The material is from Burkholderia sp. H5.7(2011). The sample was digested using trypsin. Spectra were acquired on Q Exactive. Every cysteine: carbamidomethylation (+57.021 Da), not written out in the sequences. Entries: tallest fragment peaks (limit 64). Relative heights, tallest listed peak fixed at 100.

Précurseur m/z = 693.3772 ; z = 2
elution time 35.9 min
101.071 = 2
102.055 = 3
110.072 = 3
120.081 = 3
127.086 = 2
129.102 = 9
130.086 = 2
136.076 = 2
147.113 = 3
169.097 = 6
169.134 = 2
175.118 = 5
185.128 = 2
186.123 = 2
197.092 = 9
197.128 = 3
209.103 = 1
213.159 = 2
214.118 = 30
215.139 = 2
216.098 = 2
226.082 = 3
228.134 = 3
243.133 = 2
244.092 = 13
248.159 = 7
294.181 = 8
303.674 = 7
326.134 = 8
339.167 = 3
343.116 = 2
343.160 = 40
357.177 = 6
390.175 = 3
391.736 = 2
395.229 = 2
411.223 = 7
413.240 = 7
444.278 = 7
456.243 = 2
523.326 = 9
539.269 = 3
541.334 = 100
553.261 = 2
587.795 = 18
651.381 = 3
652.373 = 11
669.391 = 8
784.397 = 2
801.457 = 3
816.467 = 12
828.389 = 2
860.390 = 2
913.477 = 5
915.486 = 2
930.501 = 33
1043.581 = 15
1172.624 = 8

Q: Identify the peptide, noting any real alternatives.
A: VNEINFQPPVTK 99%

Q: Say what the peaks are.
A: imm. Q = 101.071, imm. E = 102.055, imm. F = 120.081, y1-H2O = 129.102, y1-NH3 = 130.086, y1 = 147.113, int(PV-CO) = 169.134, a2 = 186.123, b2-NH3 = 197.092, int(PV) = 197.128, b2 = 214.118, int(EI-CO) = 215.139, int(NE-CO) = 216.098, int(NE-H2O) = 226.082, int(IN) = 228.134, int(EI) = 243.133, int(NE) = 244.092, y2 = 248.159, int(PPV) = 294.181, b3-NH3 = 326.134, int(NEI-H2O) = 339.167, b3 = 343.160, int(NEI) = 357.177, int(NFQ) = 390.175, int(PPVT) = 395.229, y4 = 444.278, b4 = 456.243, y5-H2O = 523.326, y5 = 541.334, b5-NH3 = 553.261, y6-H2O = 651.381, y6-NH3 = 652.373, y6 = 669.391, y7 = 816.467, b7-NH3 = 828.389, y8-NH3 = 913.477, y8 = 930.501, y9 = 1043.581, y10 = 1172.624

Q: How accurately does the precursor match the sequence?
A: Theoretical m/z = 693.3748, thus error = +3.4 ppm.

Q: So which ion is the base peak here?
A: At m/z 541.334 the ion is y5, which denotes the last 5 residues (PPVTK), charge 1+.

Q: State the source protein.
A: Cytochrome c oxidase subunit 2 (coxB, A0A2S8J657, Burkholderia cepacia), residues 43 to 54; it is shared, with other genes numbering 12.